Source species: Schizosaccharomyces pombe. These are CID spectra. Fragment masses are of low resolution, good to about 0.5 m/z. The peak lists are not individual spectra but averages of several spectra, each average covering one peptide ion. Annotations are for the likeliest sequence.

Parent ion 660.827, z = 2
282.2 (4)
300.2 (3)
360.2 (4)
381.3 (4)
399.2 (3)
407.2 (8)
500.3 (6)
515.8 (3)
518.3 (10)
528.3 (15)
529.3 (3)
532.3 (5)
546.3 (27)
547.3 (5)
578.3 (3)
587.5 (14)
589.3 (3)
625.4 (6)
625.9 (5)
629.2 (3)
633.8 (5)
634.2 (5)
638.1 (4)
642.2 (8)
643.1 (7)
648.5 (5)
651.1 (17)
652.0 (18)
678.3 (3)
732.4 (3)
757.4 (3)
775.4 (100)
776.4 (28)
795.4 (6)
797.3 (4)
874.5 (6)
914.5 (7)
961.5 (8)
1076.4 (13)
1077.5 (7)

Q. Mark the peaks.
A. 407.2 y3 +YPK; 678.3 y6 +GVD; 775.4 y7 +P; 874.5 y8 +V; 961.5 y9 +S; 1076.4 y10 +D; 587.5 y11++ +P; 360.2 b3 +FPD; 546.3 b5 +SV; 914.5 b9; 1077.5 b10 +Y; 757.4 y7-H2O; 528.3 b5-H2O; 625.4 b6-H2O; 518.3 a5; 652.0 precursor-H2O++; 529.3 b5-H2O 13C; 547.3 b5 13C; 776.4 y7 13C

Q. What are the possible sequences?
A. FPDSVPGVDYPK, very strong, 99%

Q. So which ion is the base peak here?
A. The peak at m/z 775.4 belongs to y7, i.e. the last 7 residues (PGVDYPK), charge 1+.